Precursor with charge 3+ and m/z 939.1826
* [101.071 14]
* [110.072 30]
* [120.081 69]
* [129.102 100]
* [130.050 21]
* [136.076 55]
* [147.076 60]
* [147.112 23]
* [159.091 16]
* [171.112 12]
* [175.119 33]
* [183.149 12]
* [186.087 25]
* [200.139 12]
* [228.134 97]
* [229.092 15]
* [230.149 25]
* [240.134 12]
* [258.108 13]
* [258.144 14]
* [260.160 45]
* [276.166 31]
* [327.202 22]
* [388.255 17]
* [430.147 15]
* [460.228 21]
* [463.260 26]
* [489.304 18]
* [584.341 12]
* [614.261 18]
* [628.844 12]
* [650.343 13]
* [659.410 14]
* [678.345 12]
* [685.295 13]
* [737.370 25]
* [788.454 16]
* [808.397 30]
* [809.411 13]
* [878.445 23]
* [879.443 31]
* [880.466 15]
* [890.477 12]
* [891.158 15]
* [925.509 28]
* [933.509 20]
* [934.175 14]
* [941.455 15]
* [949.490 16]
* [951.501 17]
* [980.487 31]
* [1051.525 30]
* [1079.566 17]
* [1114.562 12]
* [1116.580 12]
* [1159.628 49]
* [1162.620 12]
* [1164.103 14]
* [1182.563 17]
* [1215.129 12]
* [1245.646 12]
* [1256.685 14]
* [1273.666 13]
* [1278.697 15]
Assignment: INVSGLTTKNLDYVATSIHEAVTKIQ 99%
PTMs: none
Elemental formula: C124H207N33O41
Monoisotopic mass: 2814.5127 Da
Precursor mass error: +4.7 ppm
Matched intensity: 45%
Cleavages seen: 12 of 25
Protein match: Aspartate aminotransferase, cytoplasmic (GOT1, P17174)
Position in protein: 388-413
Residues the ladder does not order: I1-N2, S4-L6, T7-K9, N10-D12, Y13-I18, A21-V22
Annotation:
101.071,imm. Q
110.072,imm. H
130.050,y1-NH3+
136.076,imm. Y
147.076,y1+
171.112,int GL
200.139,a2+
228.134,b2+
230.149,int TK
240.134,int SGL-H2O
258.144,int SGL
260.160,y2+
327.202,b3+
388.255,y3+
463.260,y8++
489.304,y4+
584.341,b6+
628.844,b12++
659.410,y6+
788.454,y7+
880.466,b17-H2O++
925.509,y8+
933.509,parent-NH3+++
951.501,y17++
1116.580,y20++
1164.103,b22++
1256.685,b12+
1278.697,b24++

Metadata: Sample source (organism): Homo sapiens. Targeted quantitative mass spectrometry of ERK phospho-forms (unphosphorylated, mono- and doubly phosphorylated peptides) on a Q Exactive. Which fragmentation method? HCD.